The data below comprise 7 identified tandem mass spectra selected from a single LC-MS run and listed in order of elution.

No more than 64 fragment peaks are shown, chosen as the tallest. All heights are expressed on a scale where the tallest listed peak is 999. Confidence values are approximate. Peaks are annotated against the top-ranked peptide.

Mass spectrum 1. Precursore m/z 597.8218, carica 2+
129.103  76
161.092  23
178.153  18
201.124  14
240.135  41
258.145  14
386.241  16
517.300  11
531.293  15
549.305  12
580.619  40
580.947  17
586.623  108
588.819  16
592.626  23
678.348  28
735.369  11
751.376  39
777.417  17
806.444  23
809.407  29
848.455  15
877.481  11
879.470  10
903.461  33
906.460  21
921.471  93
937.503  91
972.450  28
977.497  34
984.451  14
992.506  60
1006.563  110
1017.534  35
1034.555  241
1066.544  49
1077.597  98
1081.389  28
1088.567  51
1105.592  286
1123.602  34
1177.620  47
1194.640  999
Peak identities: 161.092 y2 +AA, 517.300 y5 +KDI, 809.407 y7 +YE, 937.503 y8 +K, 1066.544 y9 +E, 258.145 b2 +KE, 386.241 b3 +K, 549.305 b4 +Y, 678.348 b5 +E, 806.444 b6 +K, 921.471 b7 +D, 1034.555 b8 +I, 1105.592 b9 +A, 240.135 b2-H2O, 531.293 b4-H2O, 903.461 b7-H2O, 1017.534 b8-NH3, 1088.567 b9-NH3, 1006.563 a8, 1077.597 a9, 588.819 p-H2O²⁺, 1194.640 p
Best match: KEKYEKDIAA (prob. 99%)
PTMs: none
Intensity explained: 78%
Order not fixed by the main ion series: none

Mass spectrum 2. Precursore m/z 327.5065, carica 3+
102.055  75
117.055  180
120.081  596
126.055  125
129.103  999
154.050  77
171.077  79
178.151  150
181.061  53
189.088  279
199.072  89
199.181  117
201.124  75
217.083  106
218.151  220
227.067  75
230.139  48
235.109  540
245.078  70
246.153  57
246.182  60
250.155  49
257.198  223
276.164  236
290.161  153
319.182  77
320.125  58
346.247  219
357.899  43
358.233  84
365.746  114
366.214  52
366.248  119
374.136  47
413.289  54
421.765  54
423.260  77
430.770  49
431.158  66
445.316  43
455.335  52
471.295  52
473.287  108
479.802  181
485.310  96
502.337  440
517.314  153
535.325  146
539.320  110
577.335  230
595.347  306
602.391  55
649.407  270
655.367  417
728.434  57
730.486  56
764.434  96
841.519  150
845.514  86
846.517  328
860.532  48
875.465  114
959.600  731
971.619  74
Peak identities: 218.151 y2 +KA, 346.247 y3 +K, 445.316 y4 +V, 502.337 y5 +G, 649.407 y6 +F, 764.434 y7 +D, 217.083 b2 +SE, 201.124 y2-NH3, 485.310 y5-NH3, 875.465 y8-H2O, 199.072 b2-H2O, 189.088 a2, 320.125 internal DFG, 413.289 internal GVKK, 102.055 imm(E), 120.081 imm(F)
Best match: SEDFGVKKA (prob. 99%)
PTMs: none
Intensity explained: 28%
Order not fixed by the main ion series: S1-E2, K8-A9

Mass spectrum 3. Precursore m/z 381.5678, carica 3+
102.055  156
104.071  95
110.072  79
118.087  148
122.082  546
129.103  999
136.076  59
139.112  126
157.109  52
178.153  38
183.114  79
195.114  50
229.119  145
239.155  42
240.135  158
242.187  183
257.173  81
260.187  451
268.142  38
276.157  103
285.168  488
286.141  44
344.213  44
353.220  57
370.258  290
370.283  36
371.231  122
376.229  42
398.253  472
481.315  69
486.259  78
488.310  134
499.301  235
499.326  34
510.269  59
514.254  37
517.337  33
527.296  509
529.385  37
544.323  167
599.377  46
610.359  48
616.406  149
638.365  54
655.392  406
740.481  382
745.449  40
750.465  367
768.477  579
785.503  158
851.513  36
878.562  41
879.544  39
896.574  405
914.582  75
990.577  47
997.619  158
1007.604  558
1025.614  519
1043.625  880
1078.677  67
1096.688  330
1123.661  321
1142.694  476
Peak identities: 118.087 y1 +V, 488.310 y4 +LKE, 616.406 y5 +K, 745.449 y6 +E, 285.168 b2 +RQ, 398.253 b3 +L, 527.296 b4 +E, 655.392 b5 +K, 768.477 b6 +L, 896.574 b7 +K, 1025.614 b8 +E, 229.119 y2-H2O, 599.377 y5-NH3, 268.142 b2-NH3, 510.269 b4-NH3, 638.365 b5-NH3, 750.465 b6-H2O, 376.229 b6-NH3²⁺, 878.562 b7-H2O, 879.544 b7-NH3, 1007.604 b8-H2O, 257.173 a2, 370.258 a3, 499.301 a4, 740.481 a6, 997.619 a8, 1142.694 p, 242.187 internal KL, 353.220 internal LEK-H2O, 370.283 internal KLK, 371.231 internal LEK, 499.326 internal EKLK, 102.055 imm(E)
Best match: RQLEKLKEV (prob. 90%) / RQIEKLKLD (prob. 5%)
PTMs: none
Intensity explained: 58%
Order not fixed by the main ion series: R1-Q2

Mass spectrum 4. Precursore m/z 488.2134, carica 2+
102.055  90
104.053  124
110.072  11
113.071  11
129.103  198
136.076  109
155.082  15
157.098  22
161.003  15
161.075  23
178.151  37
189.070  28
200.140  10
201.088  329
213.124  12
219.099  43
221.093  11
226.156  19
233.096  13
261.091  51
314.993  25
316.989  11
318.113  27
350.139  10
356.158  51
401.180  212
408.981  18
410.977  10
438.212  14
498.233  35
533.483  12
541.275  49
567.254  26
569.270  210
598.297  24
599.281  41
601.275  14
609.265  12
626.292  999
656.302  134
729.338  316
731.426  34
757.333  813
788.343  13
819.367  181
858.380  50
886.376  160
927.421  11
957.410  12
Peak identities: 219.099 y2 +EA, 350.139 y3 +M, 401.180 b3 +RED, 498.233 b4 +P, 569.270 b5 +A, 626.292 b6 +G, 757.333 b7 +M, 886.376 b8 +E, 201.088 y2-H2O, 609.265 b6-NH3, 541.275 a5, 598.297 a6, 729.338 a7, 858.380 a8, 161.075 internal GM-CO, 189.070 internal GM, 233.096 internal ME-CO, 261.091 internal ME, 318.113 internal GME, 102.055 imm(E), 104.053 imm(M)
Best match: REDPAGMEA (prob. 99%)
PTMs: none
Intensity explained: 77%
Order not fixed by the main ion series: R1-D3

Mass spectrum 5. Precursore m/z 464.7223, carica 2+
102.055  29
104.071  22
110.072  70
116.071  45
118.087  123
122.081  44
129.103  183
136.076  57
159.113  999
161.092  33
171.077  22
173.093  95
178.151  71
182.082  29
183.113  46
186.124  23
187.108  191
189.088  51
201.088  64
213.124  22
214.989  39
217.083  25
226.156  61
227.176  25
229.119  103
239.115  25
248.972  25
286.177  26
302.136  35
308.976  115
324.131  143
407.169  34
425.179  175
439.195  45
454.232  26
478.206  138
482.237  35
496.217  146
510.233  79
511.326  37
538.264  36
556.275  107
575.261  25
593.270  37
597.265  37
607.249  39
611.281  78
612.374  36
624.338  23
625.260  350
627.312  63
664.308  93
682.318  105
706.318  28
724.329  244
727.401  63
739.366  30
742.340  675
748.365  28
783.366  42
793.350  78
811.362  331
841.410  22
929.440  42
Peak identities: 118.087 y1 +V, 556.275 y5, 627.312 y6 +A, 742.340 y7 +D, 841.410 y8 +V, 187.108 b2 +SV, 302.136 b3 +D, 510.233 b5 +AH, 611.281 b6 +T, 682.318 b7 +A, 811.362 b8 +E, 229.119 y2-H2O, 538.264 y5-H2O, 724.329 y7-H2O, 593.270 b6-H2O, 664.308 b7-H2O, 793.350 b8-H2O, 159.113 a2, 482.237 a5, 783.366 a8, 173.093 internal TA, 201.088 internal AE, 239.115 internal HT, 324.131 internal DAH, 425.179 internal DAHT, 439.195 internal HTAE, 102.055 imm(E), 110.072 imm(H)
Best match: SVDAHTAEV (prob. 99%)
PTMs: none
Intensity explained: 67%
Order not fixed by the main ion series: none

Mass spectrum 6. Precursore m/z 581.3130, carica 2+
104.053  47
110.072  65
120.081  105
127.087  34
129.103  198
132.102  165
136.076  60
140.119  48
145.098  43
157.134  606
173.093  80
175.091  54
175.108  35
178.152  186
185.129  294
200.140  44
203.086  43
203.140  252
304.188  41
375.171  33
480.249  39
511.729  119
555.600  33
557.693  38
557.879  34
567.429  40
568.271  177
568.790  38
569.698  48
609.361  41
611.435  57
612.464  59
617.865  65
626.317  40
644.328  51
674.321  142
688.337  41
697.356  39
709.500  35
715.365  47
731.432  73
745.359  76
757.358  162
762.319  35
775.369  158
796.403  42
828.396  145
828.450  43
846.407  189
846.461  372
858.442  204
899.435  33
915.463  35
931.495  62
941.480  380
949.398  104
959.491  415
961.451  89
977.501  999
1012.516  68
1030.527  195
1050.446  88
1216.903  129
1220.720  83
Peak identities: 132.102 y1 +L, 203.140 y2 +A, 304.188 y3 +T, 731.432 y7, 846.461 y8 +D, 977.501 y9 +M, 185.129 b2 +AL, 688.337 b6, 745.359 b7 +G, 858.442 b8 +L, 959.491 b9 +T, 480.249 b9²⁺, 1030.527 b10 +A, 828.450 y8-H2O, 941.480 b9-H2O, 1012.516 b10-H2O, 157.134 a2, 931.495 a9, 145.098 internal TA-CO, 173.093 internal TA, 375.171 internal MDK, 104.053 imm(M)
Best match: ALMDKEGLTAL (prob. 99%)
PTMs: none
Intensity explained: 58%
Order not fixed by the main ion series: A1-L2, K5-E6

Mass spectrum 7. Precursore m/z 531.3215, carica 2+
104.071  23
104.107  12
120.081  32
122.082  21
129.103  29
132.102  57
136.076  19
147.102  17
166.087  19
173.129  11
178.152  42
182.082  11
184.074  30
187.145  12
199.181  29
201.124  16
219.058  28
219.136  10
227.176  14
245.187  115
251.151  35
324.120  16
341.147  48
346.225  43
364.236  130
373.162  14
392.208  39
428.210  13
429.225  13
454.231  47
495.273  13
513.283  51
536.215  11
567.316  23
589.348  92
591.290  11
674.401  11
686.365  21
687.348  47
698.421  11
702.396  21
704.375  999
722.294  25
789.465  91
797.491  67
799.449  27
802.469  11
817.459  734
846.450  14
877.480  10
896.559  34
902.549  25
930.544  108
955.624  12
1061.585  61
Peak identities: 132.102 y1 +L, 245.187 y2 +L, 251.151 b2 +HL, 364.236 b3 +L, 589.348 b5 +PQ, 704.375 b6 +D, 817.459 b7 +L, 930.544 b8 +L, 227.176 y2-H2O, 346.225 b3-H2O, 686.365 b6-H2O, 687.348 b6-NH3, 799.449 b7-H2O, 789.465 a7, 902.549 a8, 341.147 internal PQD, 454.231 internal LPQD, 567.316 internal PQDLL
Best match: HLLPQDLLL (prob. 99%)
PTMs: none
Intensity explained: 76%
Order not fixed by the main ion series: H1-L2, P4-Q5

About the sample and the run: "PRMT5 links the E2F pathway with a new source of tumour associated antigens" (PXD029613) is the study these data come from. The sample was sourced from Homo sapiens. The experiment did not involve protease digestion of the sample. The mass spectrometer used for acquisition was Orbitrap Fusion Lumos.